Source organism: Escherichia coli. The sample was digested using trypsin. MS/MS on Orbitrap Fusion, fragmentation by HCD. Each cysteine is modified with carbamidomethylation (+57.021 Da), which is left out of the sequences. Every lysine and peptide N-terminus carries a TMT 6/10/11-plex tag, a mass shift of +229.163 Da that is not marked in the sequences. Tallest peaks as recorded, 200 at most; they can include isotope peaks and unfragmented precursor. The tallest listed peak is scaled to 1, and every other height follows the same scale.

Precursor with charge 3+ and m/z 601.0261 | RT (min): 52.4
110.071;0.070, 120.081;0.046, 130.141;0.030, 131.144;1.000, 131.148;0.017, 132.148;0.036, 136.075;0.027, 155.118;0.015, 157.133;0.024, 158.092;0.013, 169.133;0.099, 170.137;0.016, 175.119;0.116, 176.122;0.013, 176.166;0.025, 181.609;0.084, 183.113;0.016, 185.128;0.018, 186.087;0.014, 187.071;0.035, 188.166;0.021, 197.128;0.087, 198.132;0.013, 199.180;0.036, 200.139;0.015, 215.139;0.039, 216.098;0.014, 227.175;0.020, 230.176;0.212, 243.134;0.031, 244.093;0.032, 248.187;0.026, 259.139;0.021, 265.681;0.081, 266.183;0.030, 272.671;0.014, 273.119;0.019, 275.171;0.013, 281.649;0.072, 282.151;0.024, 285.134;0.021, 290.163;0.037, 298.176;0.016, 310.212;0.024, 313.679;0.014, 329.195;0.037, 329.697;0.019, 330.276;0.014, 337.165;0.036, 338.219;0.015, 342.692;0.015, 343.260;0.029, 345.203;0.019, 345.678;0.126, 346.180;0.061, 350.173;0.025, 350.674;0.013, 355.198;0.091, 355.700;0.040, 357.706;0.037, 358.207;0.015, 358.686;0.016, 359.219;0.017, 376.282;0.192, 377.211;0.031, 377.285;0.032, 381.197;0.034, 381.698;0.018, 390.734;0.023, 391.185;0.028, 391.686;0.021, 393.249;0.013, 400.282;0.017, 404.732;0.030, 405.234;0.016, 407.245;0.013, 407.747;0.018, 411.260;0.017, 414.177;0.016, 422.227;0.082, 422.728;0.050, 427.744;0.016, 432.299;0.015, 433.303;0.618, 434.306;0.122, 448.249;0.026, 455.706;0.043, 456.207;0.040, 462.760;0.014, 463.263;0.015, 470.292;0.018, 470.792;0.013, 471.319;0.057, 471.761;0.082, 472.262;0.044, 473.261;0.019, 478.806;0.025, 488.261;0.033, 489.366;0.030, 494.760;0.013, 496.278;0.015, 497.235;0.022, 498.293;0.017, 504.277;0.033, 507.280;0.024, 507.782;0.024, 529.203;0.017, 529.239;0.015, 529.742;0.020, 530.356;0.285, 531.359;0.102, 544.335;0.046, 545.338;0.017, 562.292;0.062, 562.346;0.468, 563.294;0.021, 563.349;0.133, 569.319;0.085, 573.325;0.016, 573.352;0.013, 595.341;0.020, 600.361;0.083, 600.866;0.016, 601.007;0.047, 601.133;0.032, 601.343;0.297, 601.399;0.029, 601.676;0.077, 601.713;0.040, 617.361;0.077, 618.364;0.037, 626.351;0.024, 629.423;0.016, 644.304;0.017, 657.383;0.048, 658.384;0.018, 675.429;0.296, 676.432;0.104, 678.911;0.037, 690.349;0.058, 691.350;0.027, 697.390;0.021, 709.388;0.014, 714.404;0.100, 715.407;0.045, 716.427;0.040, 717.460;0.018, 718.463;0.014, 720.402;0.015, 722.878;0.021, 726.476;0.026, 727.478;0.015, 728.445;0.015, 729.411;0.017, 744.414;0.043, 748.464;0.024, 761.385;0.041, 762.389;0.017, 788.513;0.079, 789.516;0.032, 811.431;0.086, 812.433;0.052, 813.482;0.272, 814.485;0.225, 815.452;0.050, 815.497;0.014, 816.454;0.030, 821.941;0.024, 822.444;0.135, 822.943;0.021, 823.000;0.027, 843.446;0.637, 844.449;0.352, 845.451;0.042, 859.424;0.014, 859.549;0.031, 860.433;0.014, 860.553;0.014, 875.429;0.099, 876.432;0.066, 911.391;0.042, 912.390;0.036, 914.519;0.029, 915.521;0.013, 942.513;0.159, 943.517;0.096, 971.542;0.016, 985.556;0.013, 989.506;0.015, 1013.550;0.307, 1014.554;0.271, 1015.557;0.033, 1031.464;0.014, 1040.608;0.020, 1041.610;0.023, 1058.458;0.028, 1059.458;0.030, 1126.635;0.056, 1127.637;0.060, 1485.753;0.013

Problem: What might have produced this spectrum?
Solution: LGAEGGEVAIIEGK - very high, 99%

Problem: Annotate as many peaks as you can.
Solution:
y1 +K	376.282
y2 +G	433.303
y3 +E	562.346
y4 +I	675.429
y4++	338.219
y5 +I	788.513
y6 +A	859.549
y8++ +EV	544.335
b1 +L	343.260
b2 +G	400.282
b3 +A	471.319
b5 +EG	657.383
b6 +G	714.404
b7 +E	843.446
b8 +V	942.513
b9 +A	1013.550
b10 +I	1126.635
y3-H2O++	272.671
y9-NH3	1127.637
a7	815.452
a8	914.519
a9	985.556
prec-NH3+++	595.341
internal AI-CO	157.133
internal AI	185.128
internal EG	187.071
internal II-CO	199.180
internal IE-CO	215.139
internal II	227.175
internal IE	243.134
internal EGG	244.093
reporter	130.141
reporter	131.144
reporter	131.148
reporter isotope	132.148
y1 isotope	377.285
y2 isotope	434.306
y3 isotope	563.349
b5 isotope	658.384
y4 isotope	676.432
b6 isotope	715.407
y5 isotope	789.516
a7 isotope	816.454
b7 isotope	844.449
b7 2nd isotope	845.451
y6 isotope	860.553
a8 isotope	915.521
b8 isotope	943.517
b9 isotope	1014.554
b9 2nd isotope	1015.557
Probably co-isolated: M(+15.99)ANQANIPVITLDR (3+), giving y1 175.119, b2 448.249, b3 562.292, b4 690.349, b5 761.385, b6 875.429